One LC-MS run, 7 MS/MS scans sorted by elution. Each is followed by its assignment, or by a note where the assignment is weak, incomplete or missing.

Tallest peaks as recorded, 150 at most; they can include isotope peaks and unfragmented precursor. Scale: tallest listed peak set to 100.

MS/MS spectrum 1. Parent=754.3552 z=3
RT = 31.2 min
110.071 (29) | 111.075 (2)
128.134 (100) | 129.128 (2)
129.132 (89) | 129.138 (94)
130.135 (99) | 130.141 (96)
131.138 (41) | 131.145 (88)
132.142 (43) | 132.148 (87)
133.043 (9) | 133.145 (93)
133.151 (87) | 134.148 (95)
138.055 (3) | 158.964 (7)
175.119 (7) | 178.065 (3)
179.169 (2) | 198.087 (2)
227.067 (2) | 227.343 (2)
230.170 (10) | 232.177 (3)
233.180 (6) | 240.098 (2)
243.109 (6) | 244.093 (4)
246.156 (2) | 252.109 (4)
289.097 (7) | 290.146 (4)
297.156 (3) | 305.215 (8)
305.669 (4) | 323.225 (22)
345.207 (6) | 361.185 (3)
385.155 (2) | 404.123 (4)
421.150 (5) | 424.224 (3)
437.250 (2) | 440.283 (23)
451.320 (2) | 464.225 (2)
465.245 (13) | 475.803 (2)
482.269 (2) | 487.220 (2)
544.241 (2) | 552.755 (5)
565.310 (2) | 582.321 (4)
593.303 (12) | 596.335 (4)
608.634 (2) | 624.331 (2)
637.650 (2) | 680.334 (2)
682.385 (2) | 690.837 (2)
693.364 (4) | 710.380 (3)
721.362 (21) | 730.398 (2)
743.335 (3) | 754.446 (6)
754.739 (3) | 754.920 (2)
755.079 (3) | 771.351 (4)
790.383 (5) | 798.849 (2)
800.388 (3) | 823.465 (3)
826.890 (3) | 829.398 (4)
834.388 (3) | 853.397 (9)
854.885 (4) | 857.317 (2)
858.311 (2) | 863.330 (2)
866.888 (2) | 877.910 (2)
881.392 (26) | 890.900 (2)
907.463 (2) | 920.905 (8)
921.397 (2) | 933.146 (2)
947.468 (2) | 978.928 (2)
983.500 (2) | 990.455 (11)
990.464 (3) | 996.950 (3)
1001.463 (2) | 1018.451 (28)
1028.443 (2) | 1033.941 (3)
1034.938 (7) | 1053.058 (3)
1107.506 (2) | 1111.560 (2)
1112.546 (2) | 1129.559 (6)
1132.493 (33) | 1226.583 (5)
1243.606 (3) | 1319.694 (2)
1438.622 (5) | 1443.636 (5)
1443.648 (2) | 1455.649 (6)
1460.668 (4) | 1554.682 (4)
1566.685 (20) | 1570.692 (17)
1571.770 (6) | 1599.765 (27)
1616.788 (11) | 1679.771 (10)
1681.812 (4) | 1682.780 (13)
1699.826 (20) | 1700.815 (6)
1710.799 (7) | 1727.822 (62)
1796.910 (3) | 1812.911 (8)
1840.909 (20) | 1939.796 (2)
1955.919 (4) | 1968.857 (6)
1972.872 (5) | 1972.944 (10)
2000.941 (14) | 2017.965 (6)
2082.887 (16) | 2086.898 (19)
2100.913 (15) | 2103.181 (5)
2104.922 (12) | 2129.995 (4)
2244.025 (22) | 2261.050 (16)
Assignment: none found

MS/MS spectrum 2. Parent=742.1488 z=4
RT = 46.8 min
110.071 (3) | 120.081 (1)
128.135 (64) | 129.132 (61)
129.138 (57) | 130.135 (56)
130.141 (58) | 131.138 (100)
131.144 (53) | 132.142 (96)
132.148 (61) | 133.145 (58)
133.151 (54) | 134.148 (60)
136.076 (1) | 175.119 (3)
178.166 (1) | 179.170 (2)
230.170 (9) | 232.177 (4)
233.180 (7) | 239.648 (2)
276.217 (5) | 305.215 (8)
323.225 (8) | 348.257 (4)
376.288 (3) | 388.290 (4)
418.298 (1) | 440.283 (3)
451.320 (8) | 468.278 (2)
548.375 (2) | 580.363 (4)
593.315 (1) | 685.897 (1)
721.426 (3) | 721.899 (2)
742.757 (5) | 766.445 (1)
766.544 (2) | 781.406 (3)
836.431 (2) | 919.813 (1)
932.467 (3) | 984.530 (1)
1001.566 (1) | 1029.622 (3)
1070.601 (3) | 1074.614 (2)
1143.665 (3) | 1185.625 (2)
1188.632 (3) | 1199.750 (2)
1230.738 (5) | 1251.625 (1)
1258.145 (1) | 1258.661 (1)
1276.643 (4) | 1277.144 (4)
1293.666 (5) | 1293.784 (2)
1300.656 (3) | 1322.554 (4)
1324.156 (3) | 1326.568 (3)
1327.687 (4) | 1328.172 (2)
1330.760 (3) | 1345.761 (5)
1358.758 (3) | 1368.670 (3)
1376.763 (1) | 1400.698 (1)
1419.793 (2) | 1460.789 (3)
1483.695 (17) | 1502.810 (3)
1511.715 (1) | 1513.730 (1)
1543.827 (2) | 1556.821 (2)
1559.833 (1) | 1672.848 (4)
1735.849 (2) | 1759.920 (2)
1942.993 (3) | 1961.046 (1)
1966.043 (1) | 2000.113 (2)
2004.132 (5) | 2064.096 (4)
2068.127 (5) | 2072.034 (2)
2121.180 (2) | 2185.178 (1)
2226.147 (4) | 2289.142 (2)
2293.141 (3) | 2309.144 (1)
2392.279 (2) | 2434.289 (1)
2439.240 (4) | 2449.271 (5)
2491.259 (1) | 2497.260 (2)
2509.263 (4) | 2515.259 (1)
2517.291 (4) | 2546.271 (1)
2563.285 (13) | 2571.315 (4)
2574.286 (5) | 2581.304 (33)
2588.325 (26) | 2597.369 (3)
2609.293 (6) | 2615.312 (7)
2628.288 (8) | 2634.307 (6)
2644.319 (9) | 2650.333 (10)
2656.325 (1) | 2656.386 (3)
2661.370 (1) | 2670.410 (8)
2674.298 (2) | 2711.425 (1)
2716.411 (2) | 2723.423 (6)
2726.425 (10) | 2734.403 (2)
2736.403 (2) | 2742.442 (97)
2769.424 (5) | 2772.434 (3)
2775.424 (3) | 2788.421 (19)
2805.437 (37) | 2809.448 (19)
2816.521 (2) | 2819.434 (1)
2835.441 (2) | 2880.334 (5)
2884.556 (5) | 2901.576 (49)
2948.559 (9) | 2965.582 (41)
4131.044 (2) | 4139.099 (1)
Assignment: [TMTpro]-YK[TMTpro]ENSQM[Oxidation]DDK[TMTpro]W[Dioxidation]EK[TMTpro]
ID confidence: about even
Fragment annotation:
  131.138 reporter
  132.142 reporter
  128.135 reporter
  129.132 reporter
  132.148 reporter
  134.148 reporter
  130.141 reporter
  133.145 reporter
  129.138 reporter
  130.135 reporter
  133.151 reporter
  131.144 reporter
  2965.582 prec
  451.320 y1
  305.215 intact tag
  1230.738 y4
  1345.761 y5
  580.363 y2
  781.406 y3-NH3
  1143.665 b4
  1029.622 b3
  1330.760 a6
  1358.758 b6
  440.283 a1
  1460.789 y6
  1735.849 b9
  468.278 b1
  1556.821 b8-CH4SO
  721.899 y6-H2O++
  2497.260 b12-H2O
  1543.827 y7-CH4SO
  136.076 Y immonium
  2434.289 y12-CH4SO
  1258.145 b12++
  2515.259 b12

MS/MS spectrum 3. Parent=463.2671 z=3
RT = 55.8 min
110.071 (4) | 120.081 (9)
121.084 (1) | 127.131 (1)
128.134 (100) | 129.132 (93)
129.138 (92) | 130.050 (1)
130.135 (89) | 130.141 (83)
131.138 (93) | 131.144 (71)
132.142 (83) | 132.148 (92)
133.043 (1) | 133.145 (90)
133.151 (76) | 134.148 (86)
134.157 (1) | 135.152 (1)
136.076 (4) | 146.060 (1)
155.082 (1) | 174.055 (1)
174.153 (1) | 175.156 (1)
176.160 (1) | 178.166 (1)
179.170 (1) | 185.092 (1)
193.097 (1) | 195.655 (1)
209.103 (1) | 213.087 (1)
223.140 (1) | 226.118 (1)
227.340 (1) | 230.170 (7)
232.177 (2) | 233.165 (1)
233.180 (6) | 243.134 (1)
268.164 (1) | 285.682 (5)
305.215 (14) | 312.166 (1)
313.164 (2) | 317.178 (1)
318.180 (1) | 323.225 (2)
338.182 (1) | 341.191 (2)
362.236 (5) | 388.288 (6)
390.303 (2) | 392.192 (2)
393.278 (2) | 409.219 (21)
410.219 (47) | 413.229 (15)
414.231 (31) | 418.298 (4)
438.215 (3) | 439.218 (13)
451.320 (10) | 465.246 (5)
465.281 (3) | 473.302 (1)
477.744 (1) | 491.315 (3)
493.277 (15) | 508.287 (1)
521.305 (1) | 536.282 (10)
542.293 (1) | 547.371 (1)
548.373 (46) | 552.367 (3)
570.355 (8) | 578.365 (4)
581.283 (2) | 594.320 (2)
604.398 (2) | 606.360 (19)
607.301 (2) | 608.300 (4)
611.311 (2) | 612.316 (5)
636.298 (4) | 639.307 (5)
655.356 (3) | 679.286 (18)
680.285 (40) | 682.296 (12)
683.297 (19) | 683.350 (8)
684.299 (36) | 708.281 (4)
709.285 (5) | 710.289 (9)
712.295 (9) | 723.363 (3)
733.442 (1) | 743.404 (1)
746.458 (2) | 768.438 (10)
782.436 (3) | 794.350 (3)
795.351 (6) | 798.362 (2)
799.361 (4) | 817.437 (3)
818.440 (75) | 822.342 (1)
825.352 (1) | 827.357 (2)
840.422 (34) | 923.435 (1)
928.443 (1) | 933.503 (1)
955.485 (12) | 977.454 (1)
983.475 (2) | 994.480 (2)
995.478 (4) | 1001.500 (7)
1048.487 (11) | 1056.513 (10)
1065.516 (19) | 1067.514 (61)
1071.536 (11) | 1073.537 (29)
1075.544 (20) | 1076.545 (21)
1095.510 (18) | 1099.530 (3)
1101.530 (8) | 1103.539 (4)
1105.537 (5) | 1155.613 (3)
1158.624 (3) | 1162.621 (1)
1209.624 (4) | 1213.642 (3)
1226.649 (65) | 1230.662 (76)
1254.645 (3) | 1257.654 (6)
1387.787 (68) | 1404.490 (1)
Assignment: [TMTpro]-GMLPDPK[TMTpro] + a sodium ion in place of a proton (+21.982 Da) (site open)
ID confidence: about even
Fragment annotation:
  128.134 reporter
  129.132 reporter
  131.138 reporter
  129.138 reporter
  132.148 reporter
  133.145 reporter
  130.135 reporter
  134.148 reporter
  132.142 reporter
  130.141 reporter
  133.151 reporter
  131.144 reporter
  1387.787 prec
  548.373 y2
  840.422 b5
  606.360 b3
  493.277 b2
  305.215 intact tag
  451.320 y1
  362.236 b1
  578.365 a3
  465.281 a2
  782.436 y4
  127.131 reporter
  134.157 reporter
  135.152 reporter

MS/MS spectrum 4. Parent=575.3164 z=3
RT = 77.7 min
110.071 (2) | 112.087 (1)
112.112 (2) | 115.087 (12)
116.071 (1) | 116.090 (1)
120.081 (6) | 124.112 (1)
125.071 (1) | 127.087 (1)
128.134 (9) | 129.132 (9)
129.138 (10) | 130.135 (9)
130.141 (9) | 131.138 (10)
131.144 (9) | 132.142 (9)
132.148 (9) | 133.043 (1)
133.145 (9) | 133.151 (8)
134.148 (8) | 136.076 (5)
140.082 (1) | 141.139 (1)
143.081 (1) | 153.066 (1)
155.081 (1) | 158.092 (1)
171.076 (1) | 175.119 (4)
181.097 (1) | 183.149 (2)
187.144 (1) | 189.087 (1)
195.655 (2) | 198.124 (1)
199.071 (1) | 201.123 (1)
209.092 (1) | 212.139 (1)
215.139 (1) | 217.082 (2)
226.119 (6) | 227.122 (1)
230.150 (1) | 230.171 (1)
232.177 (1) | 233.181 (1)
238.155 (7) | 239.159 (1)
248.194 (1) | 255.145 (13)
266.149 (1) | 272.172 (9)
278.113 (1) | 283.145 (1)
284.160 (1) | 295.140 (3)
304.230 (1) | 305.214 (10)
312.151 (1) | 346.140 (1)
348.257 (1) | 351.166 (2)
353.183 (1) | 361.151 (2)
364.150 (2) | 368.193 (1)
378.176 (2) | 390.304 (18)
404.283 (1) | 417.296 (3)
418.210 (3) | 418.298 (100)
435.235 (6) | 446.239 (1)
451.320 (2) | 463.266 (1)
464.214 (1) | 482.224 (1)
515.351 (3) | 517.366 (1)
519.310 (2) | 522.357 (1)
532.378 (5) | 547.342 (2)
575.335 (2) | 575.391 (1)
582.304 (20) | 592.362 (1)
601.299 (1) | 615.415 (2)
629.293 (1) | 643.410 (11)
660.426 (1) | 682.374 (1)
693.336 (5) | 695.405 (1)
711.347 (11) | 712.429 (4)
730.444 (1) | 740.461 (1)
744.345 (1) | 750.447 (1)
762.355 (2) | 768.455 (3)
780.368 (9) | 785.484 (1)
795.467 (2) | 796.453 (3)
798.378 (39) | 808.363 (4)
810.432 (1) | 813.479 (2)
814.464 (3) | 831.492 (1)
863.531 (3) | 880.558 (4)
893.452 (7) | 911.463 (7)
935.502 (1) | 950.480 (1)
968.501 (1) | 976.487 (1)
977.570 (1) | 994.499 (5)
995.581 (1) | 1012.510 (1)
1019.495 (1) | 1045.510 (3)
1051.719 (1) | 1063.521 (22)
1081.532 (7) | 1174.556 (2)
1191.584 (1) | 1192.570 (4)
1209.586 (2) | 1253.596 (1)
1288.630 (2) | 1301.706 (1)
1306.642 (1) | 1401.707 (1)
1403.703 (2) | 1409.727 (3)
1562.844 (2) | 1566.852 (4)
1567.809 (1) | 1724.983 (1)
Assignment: [TMTpro]-IPQS[Dehydrated]TLSEFYPR
ID confidence: more likely than not
Other contenders: [TMTpro]-IPQST[Dehydrated]LSEFYPR - less likely
Fragment annotation for the first candidate:
  418.298 b1
  798.378 y6
  1063.521 y9-H2O
  582.304 y4
  390.304 a1
  255.145 y2-NH3
  711.347 y5
  643.410 b3
  305.214 intact tag
  129.138 reporter
  131.138 reporter
  133.145 reporter
  128.134 reporter
  132.148 reporter
  780.368 y6-H2O
  129.132 reporter
  131.144 reporter
  130.135 reporter
  130.141 reporter
  272.172 y2
  132.142 reporter
  134.148 reporter
  133.151 reporter
  893.452 y7-H2O
  1081.532 y9
  911.463 y7
  226.119 int(PQ)
  435.235 y3
  120.081 F immonium
  693.336 y5-H2O
  994.499 y8-H2O
  136.076 Y immonium
  712.429 b4
  175.119 y1
  1192.570 y10-NH3
  418.210 y3-NH3
  295.140 int(PQS[Dehydrated])
  796.453 b5-NH3
  515.351 b2
  217.082 int(SE)
  1209.586 y10
  1288.630 y11-H2O
  364.150 int(SEF)
  615.415 a3
  795.467 b5-H2O
  813.479 b5
  198.124 int(PQ-CO)
  266.149 int(S[Dehydrated]TL-H2O)
  158.092 y1-NH3
  1012.510 y8
  189.087 int(SE-CO)
  785.484 a5
  695.405 b4-NH3
  171.076 int(S[Dehydrated]T)
  187.144 int(TL-CO)
  1306.642 y11
  112.087 R-NH3 immonium
  283.145 y4-NH3++
  346.140 int(SEF-H2O)
  227.122 int(PQ) 13C
  153.066 int(S[Dehydrated]T-H2O)
  284.160 int(S[Dehydrated]TL)
  143.081 int(S[Dehydrated]T-CO)
  199.071 int(SE-H2O)
  1191.584 y10-H2O
  201.123 int(LS)
  995.581 b7-H2O
  215.139 int(TL)

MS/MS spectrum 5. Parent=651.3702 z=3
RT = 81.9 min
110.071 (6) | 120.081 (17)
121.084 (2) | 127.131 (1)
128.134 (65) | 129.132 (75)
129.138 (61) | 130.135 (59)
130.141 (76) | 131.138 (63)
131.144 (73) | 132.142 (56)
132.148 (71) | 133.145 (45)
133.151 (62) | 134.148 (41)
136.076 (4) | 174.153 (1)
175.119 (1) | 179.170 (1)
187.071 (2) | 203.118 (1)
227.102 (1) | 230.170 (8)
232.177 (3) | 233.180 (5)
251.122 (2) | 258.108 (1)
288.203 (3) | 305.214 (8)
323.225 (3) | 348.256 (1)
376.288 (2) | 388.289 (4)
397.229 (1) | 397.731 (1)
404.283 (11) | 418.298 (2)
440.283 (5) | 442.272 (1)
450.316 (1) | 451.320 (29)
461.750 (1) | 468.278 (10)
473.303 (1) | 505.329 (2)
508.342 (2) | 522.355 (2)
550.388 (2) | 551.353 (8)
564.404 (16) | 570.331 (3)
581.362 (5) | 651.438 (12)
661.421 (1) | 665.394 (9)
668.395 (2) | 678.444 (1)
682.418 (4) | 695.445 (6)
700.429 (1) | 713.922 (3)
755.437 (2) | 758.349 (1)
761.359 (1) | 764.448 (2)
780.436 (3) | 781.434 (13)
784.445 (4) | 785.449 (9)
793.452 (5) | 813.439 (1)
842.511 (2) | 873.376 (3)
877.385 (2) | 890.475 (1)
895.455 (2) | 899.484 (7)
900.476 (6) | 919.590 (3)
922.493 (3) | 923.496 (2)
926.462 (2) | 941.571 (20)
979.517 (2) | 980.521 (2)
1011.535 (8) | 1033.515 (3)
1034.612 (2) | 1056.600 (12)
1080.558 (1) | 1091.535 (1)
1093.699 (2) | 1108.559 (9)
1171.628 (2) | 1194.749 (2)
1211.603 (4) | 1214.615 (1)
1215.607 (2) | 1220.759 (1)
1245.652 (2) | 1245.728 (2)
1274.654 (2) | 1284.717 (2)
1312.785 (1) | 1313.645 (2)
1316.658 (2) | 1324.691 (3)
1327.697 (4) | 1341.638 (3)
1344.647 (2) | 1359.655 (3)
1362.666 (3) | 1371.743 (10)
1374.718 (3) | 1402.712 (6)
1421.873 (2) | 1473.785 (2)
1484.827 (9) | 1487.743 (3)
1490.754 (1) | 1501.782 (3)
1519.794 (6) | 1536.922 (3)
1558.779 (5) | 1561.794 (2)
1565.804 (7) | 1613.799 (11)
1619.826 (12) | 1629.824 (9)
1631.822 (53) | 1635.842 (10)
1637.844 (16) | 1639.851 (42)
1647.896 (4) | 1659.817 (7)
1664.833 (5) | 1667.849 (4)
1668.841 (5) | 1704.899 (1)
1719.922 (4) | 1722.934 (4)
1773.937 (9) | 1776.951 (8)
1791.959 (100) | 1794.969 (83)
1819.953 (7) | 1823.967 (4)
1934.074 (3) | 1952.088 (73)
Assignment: [TMTpro]-YISLDDLQQVK[TMTpro] and a sodium ion in place of a proton (+21.982 Da), position not fixed by the fragments
ID confidence: about even
Fragment annotation:
  130.141 reporter
  129.132 reporter
  131.144 reporter
  1952.088 prec
  132.148 reporter
  128.134 reporter
  131.138 reporter
  133.151 reporter
  129.138 reporter
  130.135 reporter
  132.142 reporter
  133.145 reporter
  134.148 reporter
  451.320 y1
  1056.600 y6
  468.278 b1
  1371.743 y9
  1484.827 y10
  305.214 intact tag
  1402.712 b9
  440.283 a1
  581.362 b2
  136.076 Y immonium
  1033.515 b6
  919.590 y5
  1374.718 a9
  1501.782 b10
  1171.628 y7
  668.395 b3
  550.388 y2
  1274.654 b8
  1284.717 y8
  1473.785 a10
  661.421 y3-NH3
  127.131 reporter
  678.444 y3

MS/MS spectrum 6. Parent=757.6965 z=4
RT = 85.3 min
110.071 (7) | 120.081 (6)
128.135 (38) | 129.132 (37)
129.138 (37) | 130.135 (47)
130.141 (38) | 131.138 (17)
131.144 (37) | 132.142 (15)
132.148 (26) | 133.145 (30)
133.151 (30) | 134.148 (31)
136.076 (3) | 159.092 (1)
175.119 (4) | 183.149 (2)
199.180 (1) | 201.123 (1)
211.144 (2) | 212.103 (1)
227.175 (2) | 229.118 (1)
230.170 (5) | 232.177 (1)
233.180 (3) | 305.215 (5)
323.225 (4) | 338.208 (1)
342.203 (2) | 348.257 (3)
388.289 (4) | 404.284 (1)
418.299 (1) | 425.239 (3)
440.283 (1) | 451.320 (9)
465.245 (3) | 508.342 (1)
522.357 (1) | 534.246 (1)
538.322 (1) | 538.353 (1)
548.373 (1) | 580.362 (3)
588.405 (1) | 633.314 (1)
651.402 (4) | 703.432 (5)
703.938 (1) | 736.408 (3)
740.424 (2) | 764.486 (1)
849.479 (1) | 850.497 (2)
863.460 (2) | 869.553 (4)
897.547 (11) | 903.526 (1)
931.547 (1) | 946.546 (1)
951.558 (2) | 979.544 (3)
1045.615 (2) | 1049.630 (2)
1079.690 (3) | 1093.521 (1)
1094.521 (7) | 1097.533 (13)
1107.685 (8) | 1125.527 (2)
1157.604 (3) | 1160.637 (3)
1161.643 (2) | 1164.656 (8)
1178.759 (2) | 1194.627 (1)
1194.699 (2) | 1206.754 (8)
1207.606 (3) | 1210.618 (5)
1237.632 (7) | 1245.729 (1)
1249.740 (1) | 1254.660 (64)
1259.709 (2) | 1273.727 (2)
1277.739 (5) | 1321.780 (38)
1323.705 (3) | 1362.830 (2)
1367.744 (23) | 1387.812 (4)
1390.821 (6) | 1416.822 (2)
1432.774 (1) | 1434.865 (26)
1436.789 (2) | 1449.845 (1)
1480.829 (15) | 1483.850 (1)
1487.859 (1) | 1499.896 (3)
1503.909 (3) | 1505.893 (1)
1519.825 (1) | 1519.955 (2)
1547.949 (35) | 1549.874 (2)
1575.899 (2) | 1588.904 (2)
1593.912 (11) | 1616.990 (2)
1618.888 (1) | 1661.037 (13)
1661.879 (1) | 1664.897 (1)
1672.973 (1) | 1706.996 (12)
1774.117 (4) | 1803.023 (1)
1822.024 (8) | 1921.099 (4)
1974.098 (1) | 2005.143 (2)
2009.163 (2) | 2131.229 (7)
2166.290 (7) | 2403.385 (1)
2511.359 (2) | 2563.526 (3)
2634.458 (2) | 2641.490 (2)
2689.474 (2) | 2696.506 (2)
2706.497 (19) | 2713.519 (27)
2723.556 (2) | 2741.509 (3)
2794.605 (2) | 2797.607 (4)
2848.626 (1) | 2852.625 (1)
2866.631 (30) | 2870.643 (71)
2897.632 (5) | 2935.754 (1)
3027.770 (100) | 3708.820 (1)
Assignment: not identified

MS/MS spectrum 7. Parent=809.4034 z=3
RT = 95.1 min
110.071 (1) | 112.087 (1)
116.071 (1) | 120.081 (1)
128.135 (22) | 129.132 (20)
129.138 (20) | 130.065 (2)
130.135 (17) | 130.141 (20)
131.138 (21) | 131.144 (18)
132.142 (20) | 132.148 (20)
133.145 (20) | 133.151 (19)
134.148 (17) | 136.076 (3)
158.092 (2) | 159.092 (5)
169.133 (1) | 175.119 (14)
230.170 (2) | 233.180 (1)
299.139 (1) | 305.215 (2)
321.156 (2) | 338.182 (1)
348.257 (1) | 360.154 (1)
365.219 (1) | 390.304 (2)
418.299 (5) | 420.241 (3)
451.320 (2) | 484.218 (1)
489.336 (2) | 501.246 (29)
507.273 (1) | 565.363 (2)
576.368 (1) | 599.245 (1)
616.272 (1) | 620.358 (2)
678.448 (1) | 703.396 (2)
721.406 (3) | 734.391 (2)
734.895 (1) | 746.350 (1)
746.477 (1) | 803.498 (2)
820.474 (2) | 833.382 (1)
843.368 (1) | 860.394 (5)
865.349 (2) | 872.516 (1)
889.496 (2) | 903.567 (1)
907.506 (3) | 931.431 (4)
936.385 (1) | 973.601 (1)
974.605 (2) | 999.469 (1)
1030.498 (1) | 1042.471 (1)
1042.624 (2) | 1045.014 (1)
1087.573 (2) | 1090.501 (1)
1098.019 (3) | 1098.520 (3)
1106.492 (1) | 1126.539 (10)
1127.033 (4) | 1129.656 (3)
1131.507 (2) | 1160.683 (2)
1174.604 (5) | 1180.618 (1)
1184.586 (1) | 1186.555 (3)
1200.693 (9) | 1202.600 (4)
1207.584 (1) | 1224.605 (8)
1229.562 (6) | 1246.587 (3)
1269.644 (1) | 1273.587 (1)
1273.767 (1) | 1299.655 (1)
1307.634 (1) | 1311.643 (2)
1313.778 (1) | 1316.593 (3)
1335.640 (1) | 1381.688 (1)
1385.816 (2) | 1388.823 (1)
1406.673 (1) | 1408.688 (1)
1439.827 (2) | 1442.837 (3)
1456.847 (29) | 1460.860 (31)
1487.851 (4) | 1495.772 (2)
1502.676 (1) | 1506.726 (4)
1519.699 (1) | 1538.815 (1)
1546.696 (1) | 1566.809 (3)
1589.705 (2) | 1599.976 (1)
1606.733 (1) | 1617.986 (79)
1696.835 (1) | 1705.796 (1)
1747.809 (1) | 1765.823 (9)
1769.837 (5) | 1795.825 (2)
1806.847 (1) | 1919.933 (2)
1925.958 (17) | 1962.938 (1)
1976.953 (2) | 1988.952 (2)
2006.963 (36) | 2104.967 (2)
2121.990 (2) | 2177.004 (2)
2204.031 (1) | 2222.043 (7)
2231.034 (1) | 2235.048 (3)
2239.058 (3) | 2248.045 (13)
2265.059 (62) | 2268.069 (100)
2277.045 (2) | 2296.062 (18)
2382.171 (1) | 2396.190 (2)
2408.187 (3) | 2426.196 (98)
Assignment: no confident match

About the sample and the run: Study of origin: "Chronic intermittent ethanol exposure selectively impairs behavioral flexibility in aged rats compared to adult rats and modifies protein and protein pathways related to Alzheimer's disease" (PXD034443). Sampled organism(s): Rattus norvegicus. Recorded for this sample: material: hippocampus; time: aged (70 weeks old at start); tmt mix: ethanol gavage and water gavage rats; fraction: 7. Peptides were produced with trypsin as the protease. Instrument = Q Exactive HF.